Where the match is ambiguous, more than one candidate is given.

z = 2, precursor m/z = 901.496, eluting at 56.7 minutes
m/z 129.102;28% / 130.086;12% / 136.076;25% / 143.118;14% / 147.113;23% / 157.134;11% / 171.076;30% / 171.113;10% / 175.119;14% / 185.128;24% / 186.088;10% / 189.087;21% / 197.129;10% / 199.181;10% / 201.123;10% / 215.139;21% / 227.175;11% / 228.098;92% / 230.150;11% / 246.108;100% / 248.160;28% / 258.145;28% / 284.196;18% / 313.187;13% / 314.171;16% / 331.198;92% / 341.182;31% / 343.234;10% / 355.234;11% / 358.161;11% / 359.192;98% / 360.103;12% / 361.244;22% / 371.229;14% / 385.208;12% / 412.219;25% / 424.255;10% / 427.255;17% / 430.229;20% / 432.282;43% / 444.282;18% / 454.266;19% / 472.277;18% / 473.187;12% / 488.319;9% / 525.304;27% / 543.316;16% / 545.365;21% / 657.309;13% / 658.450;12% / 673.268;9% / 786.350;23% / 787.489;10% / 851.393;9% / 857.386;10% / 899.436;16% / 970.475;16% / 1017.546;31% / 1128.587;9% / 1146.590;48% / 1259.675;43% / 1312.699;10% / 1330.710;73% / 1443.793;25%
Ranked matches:
1) TSGLIALEDDELLALTK, 99%
Formula: C79H136N18O29 | Monoisotopic mass: 1800.9721 Da | Matched intensity: 84% | Cleavages seen: 14 of 16 | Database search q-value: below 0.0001 | From protein: HTH-type transcriptional regulator, tetR-family (VSAL_I0267, B6EPH2) | Protein positions: 137-153 | Order taken from the database: T1-S2
Annotated peaks:
| m/z | ion |
|---|---|
| 129.102 | y_1-H2O |
| 130.086 | y_1-NH3 |
| 143.118 | int(GL-CO) |
| 147.113 | y_1 |
| 157.134 | int(IA-CO) |
| 171.076 | b_2-H2O |
| 171.113 | int(GL) |
| 185.128 | int(IA) |
| 189.087 | b_2 |
| 197.129 | int(LT-H2O) |
| 199.181 | int(LI-CO) |
| 215.139 | int(LT) |
| 227.175 | int(LI) |
| 228.098 | b_3-H2O |
| 230.150 | y_2-H2O |
| 246.108 | b_3 |
| 248.160 | y_2 |
| 258.145 | int(SGL) |
| 284.196 | int(GLI) |
| 314.171 | int(ALE) |
| 331.198 | a_4 |
| 341.182 | b_4-H2O |
| 343.234 | y_3-H2O |
| 355.234 | int(GLIA) |
| 358.161 | int(LED) |
| 359.192 | b_4 |
| 360.103 | int(EDD) |
| 361.244 | y_3 |
| 371.229 | int(SGLI) |
| 427.255 | int(IALE) |
| 432.282 | y_4 |
| 444.282 | a_5 |
| 454.266 | b_5-H2O |
| 472.277 | b_5 |
| 473.187 | int(LEDD) |
| 525.304 | b_6-H2O |
| 543.316 | b_6 |
| 545.365 | y_5 |
| 658.450 | y_6 |
| 787.489 | y_7 |
| 1017.546 | y_9 |
| 1128.587 | y_10-H2O |
| 1146.590 | y_10 |
| 1259.675 | y_11 |
| 1312.699 | y_12-H2O |
| 1330.710 | y_12 |
| 1443.793 | y_13 |

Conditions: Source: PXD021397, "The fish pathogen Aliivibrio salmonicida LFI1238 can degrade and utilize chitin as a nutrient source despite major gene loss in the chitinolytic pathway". The sample was sourced from Aliivibrio salmonicida LFI1238. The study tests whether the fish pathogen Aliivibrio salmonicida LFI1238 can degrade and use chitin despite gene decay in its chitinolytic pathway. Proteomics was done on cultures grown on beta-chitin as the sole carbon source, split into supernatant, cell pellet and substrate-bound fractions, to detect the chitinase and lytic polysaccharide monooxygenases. Recorded for this sample: strain: LFI1238; medium: minimal medium with 1% beta-chitin as sole carbon source; time: mid-exponential phase. Protease: trypsin. Instrument and fragmentation method: Q Exactive, HCD.